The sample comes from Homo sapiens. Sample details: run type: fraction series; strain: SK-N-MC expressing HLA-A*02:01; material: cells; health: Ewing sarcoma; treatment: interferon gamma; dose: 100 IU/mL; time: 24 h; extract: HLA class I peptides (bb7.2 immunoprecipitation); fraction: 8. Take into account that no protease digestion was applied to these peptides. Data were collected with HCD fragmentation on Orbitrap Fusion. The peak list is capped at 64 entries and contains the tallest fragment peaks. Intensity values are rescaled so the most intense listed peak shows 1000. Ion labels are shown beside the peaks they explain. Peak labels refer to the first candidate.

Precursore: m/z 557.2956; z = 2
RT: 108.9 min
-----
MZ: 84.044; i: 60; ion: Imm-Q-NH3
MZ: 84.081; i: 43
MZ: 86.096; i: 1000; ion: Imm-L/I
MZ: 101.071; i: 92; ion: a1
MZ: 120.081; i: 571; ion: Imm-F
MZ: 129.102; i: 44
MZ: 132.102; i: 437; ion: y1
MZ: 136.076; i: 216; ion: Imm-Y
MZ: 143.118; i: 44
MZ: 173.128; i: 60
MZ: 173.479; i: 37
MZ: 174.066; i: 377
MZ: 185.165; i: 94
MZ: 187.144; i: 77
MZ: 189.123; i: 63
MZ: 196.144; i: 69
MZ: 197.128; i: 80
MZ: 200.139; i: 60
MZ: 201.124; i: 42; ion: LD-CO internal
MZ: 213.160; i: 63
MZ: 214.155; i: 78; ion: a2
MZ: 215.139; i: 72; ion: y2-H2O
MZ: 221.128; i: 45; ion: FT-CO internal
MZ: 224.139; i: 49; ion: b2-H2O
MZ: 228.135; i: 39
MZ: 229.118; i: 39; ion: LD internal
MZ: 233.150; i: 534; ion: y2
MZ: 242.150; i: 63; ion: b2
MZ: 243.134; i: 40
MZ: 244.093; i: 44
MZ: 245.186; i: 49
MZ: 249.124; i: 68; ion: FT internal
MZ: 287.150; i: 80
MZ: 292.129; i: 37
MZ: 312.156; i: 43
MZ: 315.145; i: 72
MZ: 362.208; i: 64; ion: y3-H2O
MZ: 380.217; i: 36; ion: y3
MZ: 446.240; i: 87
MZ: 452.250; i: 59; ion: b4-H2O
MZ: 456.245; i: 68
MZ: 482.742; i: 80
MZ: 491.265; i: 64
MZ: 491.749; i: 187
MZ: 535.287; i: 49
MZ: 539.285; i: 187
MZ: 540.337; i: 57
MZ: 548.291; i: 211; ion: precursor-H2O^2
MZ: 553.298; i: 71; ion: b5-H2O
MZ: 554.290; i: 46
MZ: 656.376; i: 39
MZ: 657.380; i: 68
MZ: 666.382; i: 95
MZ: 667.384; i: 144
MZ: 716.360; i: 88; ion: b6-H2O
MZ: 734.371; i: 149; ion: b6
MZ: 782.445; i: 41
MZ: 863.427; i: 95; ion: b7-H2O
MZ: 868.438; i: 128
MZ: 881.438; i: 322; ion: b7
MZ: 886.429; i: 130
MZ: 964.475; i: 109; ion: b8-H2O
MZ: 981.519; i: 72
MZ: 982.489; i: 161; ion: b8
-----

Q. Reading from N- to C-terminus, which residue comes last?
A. Leucine or isoleucine, symbol L/I.

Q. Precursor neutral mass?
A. 1112.577 Da = 2 × (m/z − 1.00728).

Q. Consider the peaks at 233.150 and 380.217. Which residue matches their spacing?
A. The match is phenylalanine (F): gap 147.067, residue mass 147.068.

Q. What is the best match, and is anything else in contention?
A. QLLDTYFTL
Certainty: confident

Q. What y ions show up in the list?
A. y1, y2 and y3.

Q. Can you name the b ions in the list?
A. b2, b6, b7 and b8.

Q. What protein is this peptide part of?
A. UV radiation resistance-associated gene protein (UVRAG, Q9P2Y5), residues 60 to 68.

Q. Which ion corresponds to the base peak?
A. At m/z 86.096 the ion is Imm-L/I, which denotes the immonium ion of leucine or isoleucine.